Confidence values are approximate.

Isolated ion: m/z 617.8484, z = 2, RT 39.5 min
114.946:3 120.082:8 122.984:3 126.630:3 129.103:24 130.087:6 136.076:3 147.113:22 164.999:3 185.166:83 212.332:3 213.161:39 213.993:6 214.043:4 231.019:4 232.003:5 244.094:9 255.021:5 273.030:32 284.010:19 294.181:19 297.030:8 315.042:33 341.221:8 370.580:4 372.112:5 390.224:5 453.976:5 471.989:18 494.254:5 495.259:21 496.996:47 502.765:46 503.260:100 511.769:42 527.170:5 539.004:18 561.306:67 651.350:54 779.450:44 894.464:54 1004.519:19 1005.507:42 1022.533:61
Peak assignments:
| m/z | ion |
|---|---|
| 120.082 | F immonium |
| 129.103 | y1-H2O |
| 130.087 | y1-NH3 |
| 147.113 | y1 |
| 185.166 | a2 |
| 213.161 | b2 |
| 244.094 | int. QD |
| 294.181 | y2 |
| 341.221 | b3 |
| 390.224 | y7^2+ |
| 495.259 | y4 |
| 502.765 | y9-H2O^2+ |
| 503.260 | y9-NH3^2+ |
| 511.769 | y9^2+ |
| 561.306 | y10^2+ |
| 651.350 | y6 |
| 779.450 | y7 |
| 894.464 | y8 |
| 1004.519 | y9-H2O |
| 1005.507 | y9-NH3 |
| 1022.533 | y9 |
Proposed peptides:
1. LVQDKGVNSFK (99%)
Modifications: none
Theoretical neutral mass: 1233.6717 Da
Precursor error: +8.5 ppm
Share of listed intensity explained: 76%
From protein: Dihydropyrimidinase (DPYS, Q14117)
Location: 149-159
Protein's organism: Homo sapiens
Neutral mass: 1233.682 Da

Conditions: The sample under study is from Homo sapiens. Ion dissociation was performed by HCD.